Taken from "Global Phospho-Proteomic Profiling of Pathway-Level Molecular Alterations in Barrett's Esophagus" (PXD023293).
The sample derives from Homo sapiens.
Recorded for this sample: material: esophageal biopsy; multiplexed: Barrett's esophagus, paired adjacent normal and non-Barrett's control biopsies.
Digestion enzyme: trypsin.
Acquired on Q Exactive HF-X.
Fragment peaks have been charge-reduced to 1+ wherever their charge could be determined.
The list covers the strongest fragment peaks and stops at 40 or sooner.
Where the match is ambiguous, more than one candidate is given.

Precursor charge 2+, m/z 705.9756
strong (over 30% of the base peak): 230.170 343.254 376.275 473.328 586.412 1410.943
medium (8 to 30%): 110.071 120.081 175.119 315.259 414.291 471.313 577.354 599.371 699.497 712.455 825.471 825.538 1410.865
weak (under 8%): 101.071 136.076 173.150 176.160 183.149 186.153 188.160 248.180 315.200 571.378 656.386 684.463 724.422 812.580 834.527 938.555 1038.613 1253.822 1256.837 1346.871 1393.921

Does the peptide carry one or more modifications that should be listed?
Yes, the peptide is modified: a TMT 6/10/11-plex tag on the N-terminus and a TMT 6/10/11-plex tag on K8.

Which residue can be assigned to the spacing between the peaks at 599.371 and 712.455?
The residue matching the gap of 113.084 is leucine or isoleucine (L/I), residue mass 113.084.

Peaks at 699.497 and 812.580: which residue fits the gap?
They sit 113.083 apart, and that matches leucine or isoleucine (L/I) (residue mass 113.084).

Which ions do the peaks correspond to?
immonium Q: 101.071
cleaved tag: 230.170
a1: 315.259
b1: 343.254
y1: 376.275
b2: 471.313
a3: 571.378
y3: 586.412
b3: 599.371
a4: 684.463
y4: 699.497
b4: 712.455
y5: 812.580
b5: 825.538
precursor: 1410.943

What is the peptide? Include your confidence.
* (tmt)-LQQLLPLK(tmt) [very high, 98%]